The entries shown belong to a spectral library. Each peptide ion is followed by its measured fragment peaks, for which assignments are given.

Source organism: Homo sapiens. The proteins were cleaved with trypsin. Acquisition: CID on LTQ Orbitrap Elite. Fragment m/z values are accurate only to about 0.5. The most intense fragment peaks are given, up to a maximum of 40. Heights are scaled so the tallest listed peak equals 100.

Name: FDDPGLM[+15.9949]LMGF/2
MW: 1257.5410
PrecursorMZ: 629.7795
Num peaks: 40
223.1 15 y2
261.1 12
313.2 9
354.2 11 y3
369.3 9
378.1 22 b3
383.3 10
392.1 36
427.4 14
437.2 20
441.4 10
449.3 11 y4-H2O
465.2 17
467.2 27 y4
485.4 15
498.4 10
499.3 11
516.2 10
523.4 12
541.3 25
542.4 11
555.3 9
557.6 9
567.7 11
569.3 13
584.3 17
586.6 9
593.3 11
594.4 11
596.4 13
597.5 16
645.3 100 b6
646.4 23 b6 isotope
792.4 40 b7
881.5 43 y8
882.5 14 y8 isotope
905.5 18 b8
1036.5 47 b9
1037.6 13 b9 isotope
1093.6 13 b10
Confidence in the match: 99%